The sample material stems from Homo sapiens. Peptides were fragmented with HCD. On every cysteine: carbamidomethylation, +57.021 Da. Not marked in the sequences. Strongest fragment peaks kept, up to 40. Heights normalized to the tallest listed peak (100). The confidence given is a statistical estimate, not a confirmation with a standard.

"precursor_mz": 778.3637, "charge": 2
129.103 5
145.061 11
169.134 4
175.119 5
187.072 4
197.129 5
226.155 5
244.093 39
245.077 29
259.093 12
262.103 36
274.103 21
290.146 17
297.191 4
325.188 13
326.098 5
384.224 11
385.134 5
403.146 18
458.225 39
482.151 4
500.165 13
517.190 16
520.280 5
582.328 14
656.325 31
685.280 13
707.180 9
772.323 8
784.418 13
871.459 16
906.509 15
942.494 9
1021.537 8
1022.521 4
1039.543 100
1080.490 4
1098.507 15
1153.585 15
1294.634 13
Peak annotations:
262.103  y2
458.225  y4
656.325  y6
784.418  y7
871.459  y8
942.494  y9
1039.543  y10
520.280  y10++
1153.585  y11
145.061  b2
274.103  b3
403.146  b4
517.190  b5
685.280  b7
772.323  b8
1098.507  b11
1294.634  b13
244.093  y2-H2O
245.077  y2-NH3
1021.537  y10-H2O
1022.521  y10-NH3
385.134  b4-H2O
500.165  b5-NH3
1080.490  b11-H2O
169.134  int PV-CO
187.072  int GE
197.129  int PV
226.155  int KP
259.093  int EE
325.188  int PVQ
384.224  int PASK
582.328  int PASKPT
Best candidate: SGEENPASKPTPVQD
Estimated confidence: 99%
Competing matches: n/a
Molecular formula: C64H102N18O27; Calculated mass: 1554.7162 Da; Precursor error: -2.1 ppm; Share of listed intensity explained: 90%; From protein: Platelet-activating factor acetylhydrolase IB subunit alpha1 (PAFAH1B3, Q15102); Protein positions: 2-16; Protein's organism: Homo sapiens; Neutral mass: 1554.713 Da; Residues whose order the peaks leave open: S1-G2, P10-T11, P12-V13, Q14-D15